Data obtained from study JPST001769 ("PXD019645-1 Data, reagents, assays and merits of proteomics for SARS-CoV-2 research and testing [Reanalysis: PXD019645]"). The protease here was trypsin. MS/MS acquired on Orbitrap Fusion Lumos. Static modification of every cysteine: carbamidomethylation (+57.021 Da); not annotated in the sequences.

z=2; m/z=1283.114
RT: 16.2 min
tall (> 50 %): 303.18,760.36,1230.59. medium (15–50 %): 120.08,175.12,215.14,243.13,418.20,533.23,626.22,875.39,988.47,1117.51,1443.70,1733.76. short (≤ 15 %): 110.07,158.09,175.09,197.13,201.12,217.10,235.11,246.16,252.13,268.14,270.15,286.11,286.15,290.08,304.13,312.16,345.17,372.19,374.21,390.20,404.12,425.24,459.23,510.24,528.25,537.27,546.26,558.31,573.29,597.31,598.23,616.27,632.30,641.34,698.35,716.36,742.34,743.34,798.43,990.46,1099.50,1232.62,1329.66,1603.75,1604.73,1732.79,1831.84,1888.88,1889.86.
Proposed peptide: ELFSSLGVECNVLELDQVDDGAR [99%]
Modifications: only the fixed ones
Elemental formula: C108H173N29O41S
Calculated monoisotopic mass: 2564.2064 Da
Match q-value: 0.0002
Measured neutral mass: 2564.213 Da
Order not fixed by the main ion series: E1-L2, S4-L6
Interpreted peaks: 303.18: y3, 760.36: y7, 1230.59: y11, 418.20: y4, 1117.51: y10, 988.47: y9, 875.39: y8, 120.08: F immonium, 243.13: b2, 533.23: y5, 215.14: a2, 1443.70: y13, 175.12: y1, 1329.66: y12, 743.34: y7-NH3, 372.19: b3-H2O, 1732.79: y15, 1603.75: y14, 390.20: b3, 546.26: b5-H2O, 459.23: b4-H2O, 632.30: y6, 1831.84: y16, 716.36: b7-H2O, 286.15: y3-NH3, 235.11: internal-FS, 345.17: internal-SSLG, 217.10: internal-FS-H2O, 1099.50: y10-H2O, 158.09: y1-NH3, 1888.88: y17, 246.16: y2, 201.12: internal-SL, 404.12: internal-ECN, 290.08: internal-EC